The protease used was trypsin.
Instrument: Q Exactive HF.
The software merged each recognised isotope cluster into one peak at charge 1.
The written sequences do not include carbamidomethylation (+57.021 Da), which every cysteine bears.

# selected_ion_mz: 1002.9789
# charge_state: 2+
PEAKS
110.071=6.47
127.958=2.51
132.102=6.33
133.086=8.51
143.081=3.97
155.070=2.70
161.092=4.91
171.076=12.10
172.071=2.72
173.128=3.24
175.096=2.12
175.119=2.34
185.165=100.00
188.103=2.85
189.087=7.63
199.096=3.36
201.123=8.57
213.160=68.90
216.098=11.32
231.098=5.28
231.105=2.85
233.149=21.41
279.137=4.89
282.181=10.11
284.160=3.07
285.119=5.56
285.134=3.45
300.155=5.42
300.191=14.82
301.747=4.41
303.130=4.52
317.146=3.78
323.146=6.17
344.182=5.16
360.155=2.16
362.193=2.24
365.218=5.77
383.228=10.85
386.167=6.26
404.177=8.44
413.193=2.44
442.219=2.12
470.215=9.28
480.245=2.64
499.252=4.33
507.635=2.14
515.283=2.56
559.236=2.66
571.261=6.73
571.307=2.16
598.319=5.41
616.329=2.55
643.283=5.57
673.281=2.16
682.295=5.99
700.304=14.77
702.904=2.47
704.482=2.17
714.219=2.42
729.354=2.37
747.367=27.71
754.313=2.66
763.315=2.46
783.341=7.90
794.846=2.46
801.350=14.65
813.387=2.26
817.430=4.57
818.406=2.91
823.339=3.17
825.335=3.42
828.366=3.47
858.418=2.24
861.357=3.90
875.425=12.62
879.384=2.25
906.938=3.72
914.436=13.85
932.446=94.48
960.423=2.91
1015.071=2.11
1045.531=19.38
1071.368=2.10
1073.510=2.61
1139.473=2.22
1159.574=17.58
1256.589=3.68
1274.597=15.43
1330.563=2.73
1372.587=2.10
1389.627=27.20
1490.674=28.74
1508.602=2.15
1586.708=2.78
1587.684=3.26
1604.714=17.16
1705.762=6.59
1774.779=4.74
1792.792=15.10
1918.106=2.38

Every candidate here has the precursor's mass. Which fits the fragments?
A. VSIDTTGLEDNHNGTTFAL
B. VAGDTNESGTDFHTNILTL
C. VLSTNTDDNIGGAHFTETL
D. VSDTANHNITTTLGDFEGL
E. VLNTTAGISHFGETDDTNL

C - VLSTNTDDNIGGAHFTETL. b and y ions that find a matching peak: 4 for A, 3 for B, 21 for C, 1 for D and 4 for E.

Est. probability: 0.99
Peaks accounted for:
132.102,y1
233.149,y2
362.193,y3
747.367,y6
818.406,y7
875.425,y8
932.446,y9
1045.531,y10
1159.574,y11
1274.597,y12
1389.627,y13
1490.674,y14
1604.714,y15
1705.762,y16
1792.792,y17
213.160,b2
300.191,b3
515.283,b5
616.329,b6
960.423,b9
1073.510,b10
344.182,y3-H2O
729.354,y6-H2O
914.436,y9-H2O
1256.589,y12-H2O
1586.708,y15-H2O
1587.684,y15-NH3
1774.779,y17-H2O
282.181,b3-H2O
383.228,b4-H2O
598.319,b6-H2O
828.366,b8-H2O
813.387,b16-H2O++
185.165,a2
161.092,internal ST-CO
171.076,internal ST-H2O
173.128,internal LS-CO
188.103,internal TN-CO
189.087,internal ST
201.123,internal LS
216.098,internal TN
231.098,internal TE
285.119,internal STN-H2O
285.134,internal HF
303.130,internal STN
317.146,internal TNT
323.146,internal GGAH
404.177,internal STNT
413.193,internal GAHF
110.071,immonium H